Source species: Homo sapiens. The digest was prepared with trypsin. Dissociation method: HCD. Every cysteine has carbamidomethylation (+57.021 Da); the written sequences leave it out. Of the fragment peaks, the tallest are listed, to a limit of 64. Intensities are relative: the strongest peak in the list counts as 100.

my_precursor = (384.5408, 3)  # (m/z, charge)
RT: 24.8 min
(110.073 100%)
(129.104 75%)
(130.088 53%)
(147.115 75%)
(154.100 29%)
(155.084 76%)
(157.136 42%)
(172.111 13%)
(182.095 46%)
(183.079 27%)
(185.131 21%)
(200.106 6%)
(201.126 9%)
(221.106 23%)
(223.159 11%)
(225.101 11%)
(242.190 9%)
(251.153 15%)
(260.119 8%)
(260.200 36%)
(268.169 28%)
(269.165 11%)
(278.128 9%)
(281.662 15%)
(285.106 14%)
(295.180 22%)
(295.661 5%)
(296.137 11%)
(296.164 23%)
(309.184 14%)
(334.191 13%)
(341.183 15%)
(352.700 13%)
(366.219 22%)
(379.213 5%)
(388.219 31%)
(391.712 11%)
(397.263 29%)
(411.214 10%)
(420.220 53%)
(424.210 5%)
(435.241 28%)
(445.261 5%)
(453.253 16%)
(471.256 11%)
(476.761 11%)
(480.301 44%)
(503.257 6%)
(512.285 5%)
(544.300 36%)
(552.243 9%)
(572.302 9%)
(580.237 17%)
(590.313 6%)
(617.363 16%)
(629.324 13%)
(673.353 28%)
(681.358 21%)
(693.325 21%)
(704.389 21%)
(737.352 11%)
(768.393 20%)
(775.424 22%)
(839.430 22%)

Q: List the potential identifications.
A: QAIASHM[Oxidation]HLK [99%]

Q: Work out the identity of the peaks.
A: 110.073 -> Imm-H, 129.104 -> y1-H2O+, 130.088 -> y1-NH3+, 147.115 -> y1+, 157.136 -> internal AI-CO, 172.111 -> a2+, 182.095 -> b2-H2O+, 183.079 -> b2-NH3+, 185.131 -> internal AI, 200.106 -> b2+, 223.159 -> internal HL-CO, 225.101 -> internal SH, 242.190 -> y2-H2O+, 251.153 -> internal HL, 260.200 -> y2+, 278.128 -> internal ASH-H2O, 285.106 -> internal HM[Oxidation], 295.180 -> b3-H2O+, 295.661 -> b6-H2O++, 296.137 -> internal ASH, 296.164 -> b3-NH3+, 309.184 -> y5-CH4SO++, 341.183 -> y5++, 366.219 -> b4-H2O+, 388.219 -> y7-CH4SO++, 397.263 -> y3+, 411.214 -> y7-H2O++, 420.220 -> y7++, 453.253 -> b5-H2O+, 476.761 -> y8++, 480.301 -> y4-CH4SO+, 503.257 -> b9++, 512.285 -> y9++, 544.300 -> y4+, 590.313 -> b6-H2O+, 617.363 -> y5-CH4SO+, 681.358 -> y5+, 704.389 -> y6-CH4SO+, 737.352 -> b7-H2O+, 768.393 -> y6+, 839.430 -> y7+

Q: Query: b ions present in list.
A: b2 and b9.

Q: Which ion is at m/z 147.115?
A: For m/z 147.115, the assignment is y1+: the last residue (K), charge 1+.

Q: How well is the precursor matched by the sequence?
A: Calc. m/z 384.5378, error +7.7 ppm.